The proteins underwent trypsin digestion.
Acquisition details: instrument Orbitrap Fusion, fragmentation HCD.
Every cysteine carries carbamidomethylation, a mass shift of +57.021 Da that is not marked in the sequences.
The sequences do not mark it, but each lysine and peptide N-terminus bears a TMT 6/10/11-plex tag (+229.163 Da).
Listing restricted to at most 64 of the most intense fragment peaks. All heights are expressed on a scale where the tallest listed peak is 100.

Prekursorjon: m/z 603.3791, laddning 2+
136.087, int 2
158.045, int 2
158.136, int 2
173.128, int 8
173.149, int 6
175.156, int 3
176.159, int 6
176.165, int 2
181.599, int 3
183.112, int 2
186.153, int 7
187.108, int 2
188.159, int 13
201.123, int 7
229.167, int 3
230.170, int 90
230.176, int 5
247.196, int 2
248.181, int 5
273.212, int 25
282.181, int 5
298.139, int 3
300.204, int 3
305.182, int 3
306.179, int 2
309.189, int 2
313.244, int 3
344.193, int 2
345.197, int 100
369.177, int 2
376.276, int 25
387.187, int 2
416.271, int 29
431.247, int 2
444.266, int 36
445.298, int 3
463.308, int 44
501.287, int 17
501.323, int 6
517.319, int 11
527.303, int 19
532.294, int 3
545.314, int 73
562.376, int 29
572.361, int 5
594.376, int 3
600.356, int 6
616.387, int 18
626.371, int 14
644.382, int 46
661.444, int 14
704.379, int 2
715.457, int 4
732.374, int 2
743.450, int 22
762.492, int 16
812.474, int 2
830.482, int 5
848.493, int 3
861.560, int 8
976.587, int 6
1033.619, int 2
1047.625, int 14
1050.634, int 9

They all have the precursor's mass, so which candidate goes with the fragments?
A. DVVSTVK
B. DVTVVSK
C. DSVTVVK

Answer: B, DVTVVSK. b and y ions matched to peaks: 6 for A, 12 for B and 4 for C.

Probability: 0.99
Ions assigned: 173.128 = internal-VT-CO, 183.112 = internal-VT-H2O, 187.108 = internal-VS, 201.123 = internal-VT, 230.170 = tag ion, 345.197 = b(1), 376.276 = y(1), 416.271 = a(2), 444.266 = b(2), 445.298 = y(2)-H2O, 463.308 = y(2), 517.319 = a(3), 527.303 = b(3)-H2O, 545.314 = b(3), 562.376 = y(3), 594.376 = precursor-H2O 2+, 616.387 = a(4), 626.371 = b(4)-H2O, 644.382 = b(4), 661.444 = y(4), 715.457 = a(5), 743.450 = b(5), 762.492 = y(5), 812.474 = b(6)-H2O, 830.482 = b(6), 861.560 = y(6)